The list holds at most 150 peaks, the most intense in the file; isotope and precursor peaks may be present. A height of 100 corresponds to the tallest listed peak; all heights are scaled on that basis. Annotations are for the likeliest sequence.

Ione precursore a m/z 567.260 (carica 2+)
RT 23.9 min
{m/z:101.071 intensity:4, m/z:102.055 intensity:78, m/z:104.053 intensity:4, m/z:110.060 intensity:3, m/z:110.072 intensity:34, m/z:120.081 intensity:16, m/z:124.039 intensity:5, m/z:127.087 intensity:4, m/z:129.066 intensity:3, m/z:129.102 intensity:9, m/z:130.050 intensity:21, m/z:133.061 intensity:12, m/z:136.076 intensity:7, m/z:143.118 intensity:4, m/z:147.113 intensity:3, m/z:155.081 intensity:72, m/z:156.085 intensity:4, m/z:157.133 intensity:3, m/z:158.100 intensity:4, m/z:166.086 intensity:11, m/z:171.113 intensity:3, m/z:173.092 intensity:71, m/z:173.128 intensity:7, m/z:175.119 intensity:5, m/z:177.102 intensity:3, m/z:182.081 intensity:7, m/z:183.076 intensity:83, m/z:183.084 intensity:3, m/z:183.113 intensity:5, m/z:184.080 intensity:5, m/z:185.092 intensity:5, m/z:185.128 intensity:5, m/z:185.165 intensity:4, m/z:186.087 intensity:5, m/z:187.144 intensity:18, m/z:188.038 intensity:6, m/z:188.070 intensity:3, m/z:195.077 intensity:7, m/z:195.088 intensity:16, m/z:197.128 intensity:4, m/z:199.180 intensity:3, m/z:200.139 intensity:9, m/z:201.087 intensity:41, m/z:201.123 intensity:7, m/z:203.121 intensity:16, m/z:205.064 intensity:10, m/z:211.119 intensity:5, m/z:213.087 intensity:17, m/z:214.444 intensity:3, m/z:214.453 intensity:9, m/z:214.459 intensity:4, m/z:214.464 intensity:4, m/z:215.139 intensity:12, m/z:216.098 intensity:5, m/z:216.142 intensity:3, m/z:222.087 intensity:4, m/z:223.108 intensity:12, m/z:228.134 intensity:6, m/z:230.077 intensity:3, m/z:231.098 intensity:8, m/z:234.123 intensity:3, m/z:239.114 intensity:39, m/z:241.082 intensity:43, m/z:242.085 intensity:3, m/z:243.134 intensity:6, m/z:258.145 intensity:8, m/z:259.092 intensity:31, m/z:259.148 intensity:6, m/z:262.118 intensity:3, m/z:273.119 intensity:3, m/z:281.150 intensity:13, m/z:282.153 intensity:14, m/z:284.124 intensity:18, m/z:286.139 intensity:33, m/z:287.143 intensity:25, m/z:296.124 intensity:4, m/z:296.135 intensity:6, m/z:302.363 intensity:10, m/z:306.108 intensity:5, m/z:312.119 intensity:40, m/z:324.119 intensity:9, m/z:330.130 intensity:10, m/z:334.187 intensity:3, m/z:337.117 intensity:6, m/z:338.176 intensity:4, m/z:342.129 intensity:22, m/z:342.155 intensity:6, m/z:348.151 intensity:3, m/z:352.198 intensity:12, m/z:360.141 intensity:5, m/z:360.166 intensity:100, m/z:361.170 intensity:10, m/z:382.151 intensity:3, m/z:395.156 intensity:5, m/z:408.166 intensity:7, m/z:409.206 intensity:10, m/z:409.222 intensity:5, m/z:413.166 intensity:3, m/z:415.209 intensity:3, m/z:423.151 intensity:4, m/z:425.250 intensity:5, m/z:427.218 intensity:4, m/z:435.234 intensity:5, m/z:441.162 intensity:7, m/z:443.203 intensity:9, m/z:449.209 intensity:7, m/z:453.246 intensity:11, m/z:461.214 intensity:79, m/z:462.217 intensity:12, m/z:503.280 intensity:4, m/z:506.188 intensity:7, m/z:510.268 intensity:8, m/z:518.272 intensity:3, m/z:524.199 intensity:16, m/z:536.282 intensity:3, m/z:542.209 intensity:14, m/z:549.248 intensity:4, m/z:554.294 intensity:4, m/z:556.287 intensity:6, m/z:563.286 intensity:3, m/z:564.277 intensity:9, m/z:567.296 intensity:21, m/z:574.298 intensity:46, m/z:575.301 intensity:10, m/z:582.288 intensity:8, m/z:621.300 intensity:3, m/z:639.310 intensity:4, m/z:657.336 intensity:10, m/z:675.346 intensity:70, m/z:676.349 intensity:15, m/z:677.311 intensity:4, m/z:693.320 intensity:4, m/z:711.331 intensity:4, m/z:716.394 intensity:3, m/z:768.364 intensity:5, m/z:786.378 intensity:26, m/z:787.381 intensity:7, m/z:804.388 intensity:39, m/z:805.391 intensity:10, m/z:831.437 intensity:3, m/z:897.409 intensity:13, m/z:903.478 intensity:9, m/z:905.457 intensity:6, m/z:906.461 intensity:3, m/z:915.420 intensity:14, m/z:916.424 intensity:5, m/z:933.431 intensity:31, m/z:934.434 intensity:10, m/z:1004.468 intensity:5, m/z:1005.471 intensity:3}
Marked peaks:
166.086	y1 +F
223.108	y2 +G
360.166	y3 +H
461.214	y4 +T
574.298	y5 +L
675.346	y6 +T
338.176	y6 2+
804.388	y7 +E
933.431	y8 +E
1004.468	y9 +A
201.087	b2 +EA
330.130	b3 +E
342.155	y3-H2O
443.203	y4-H2O
556.287	y5-H2O
657.336	y6-H2O
786.378	y7-H2O
915.420	y8-H2O
183.076	b2-H2O
312.119	b3-H2O
441.162	b4-H2O
542.209	b5-H2O
102.055	a1
173.092	a2
187.144	int. TL-CO
195.088	int. HG
197.128	int. TL-H2O
211.119	int. TH-CO
213.087	int. ET-H2O
215.139	int. TL
231.098	int. ET
239.114	int. TH
241.082	int. EE-H2O
259.092	int. EE
296.135	int. THG
334.187	int. LTH-H2O
342.129	int. EET-H2O
352.198	int. LTH
360.141	int. EET
409.222	int. LTHG
453.246	int. TLTH
110.072	immonium H
120.081	immonium F
184.080	b2-H2O M+1
216.142	int. TL M+1
242.085	int. EE-H2O M+1
361.170	y3 M+1
462.217	y4 M+1
575.301	y5 M+1
676.349	y6 M+1
787.381	y7-H2O M+1
805.391	y7 M+1
916.424	y8-H2O M+1
934.434	y8 M+1
1005.471	y9 M+1
Sequence: EAEETLTHGF 99%
Mods: none; Elemental formula: C49H72N12O19; Calculated mass: 1132.5037 Da; Bonds covered: 9 of 9; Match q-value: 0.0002; Source protein: Translation initiation factor IF-2 (infB, Q5ZRV4); Position in protein: 269-278; Precursor neutral mass: 1132.505 Da; Termini: one end was not made by the enzyme; Stretches of unproven order: none

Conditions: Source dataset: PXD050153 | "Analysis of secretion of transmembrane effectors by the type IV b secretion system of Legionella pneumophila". This one is from Legionella pneumophila. Digestion enzyme: trypsin. Spectra were recorded on Q Exactive using HCD fragmentation.